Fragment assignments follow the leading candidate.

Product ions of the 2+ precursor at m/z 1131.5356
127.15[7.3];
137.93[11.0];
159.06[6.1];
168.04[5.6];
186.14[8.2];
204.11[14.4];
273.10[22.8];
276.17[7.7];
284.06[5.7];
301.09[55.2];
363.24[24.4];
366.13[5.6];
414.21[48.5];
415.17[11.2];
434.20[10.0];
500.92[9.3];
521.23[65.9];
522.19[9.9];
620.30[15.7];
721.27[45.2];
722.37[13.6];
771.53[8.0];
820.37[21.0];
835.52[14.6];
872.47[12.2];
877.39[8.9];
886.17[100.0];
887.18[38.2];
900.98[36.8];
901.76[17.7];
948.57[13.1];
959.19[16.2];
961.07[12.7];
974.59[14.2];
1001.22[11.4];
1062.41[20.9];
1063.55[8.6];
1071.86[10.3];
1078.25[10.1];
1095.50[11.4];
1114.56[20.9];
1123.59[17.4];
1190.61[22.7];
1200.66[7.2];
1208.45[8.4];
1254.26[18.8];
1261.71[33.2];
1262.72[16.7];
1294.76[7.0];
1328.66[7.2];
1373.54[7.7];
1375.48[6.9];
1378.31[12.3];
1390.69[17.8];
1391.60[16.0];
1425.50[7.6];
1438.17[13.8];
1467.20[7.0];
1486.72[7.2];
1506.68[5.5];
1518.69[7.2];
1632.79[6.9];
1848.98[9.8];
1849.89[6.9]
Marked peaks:
ion	m/z
y5+	521.23
b2+	301.09
b3+	414.21
y7+	721.27
y12+	1261.71
y3+	363.24
a2+	273.10
y11+	1190.61
y8+	820.37
y10+	1062.41
y13+	1390.69
y12+ isotope	1262.72
y13+ isotope	1391.60
y6+	620.30
y7+ isotope	722.37
y9+	948.57
b7+	872.47
b3+ isotope	415.17
y4+	434.20
y5+ isotope	522.19
y17+	1848.98
y10+ isotope	1063.55
y13-NH3+	1373.54
y2+	276.17
b12-NH3+	1425.50
b10+	1200.66
y14+	1518.69
y15+	1632.79
y17+ isotope	1849.89
immonium W	159.06
b2-NH3+	284.06
Possible identities:
* NWISENQEAQNQVTVSASEK [high, 99%]
Modifications: none
Molecular formula: C94H148N28O37
Monoisotopic mass: 2261.0560 Da
Mass error: +0.3 ppm
Cleavages seen: 16 of 19
From protein: PEX5-related protein (Pex5l, Q8C437)
Location: 235-254
Order not fixed by the main ion series: N1-W2, S4-E5, E19-K20

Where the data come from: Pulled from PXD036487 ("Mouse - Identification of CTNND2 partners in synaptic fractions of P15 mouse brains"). The sample material stems from Mus musculus. Conditions of this sample: strain: Swiss; material: brain synaptic membrane fraction; time: postnatal day 15. Digestion protease: trypsin. The mass spectrometer used was Orbitrap Fusion, with HCD as the fragmentation method. Low-resolution MS/MS; allow 0.5 m/z on fragment masses.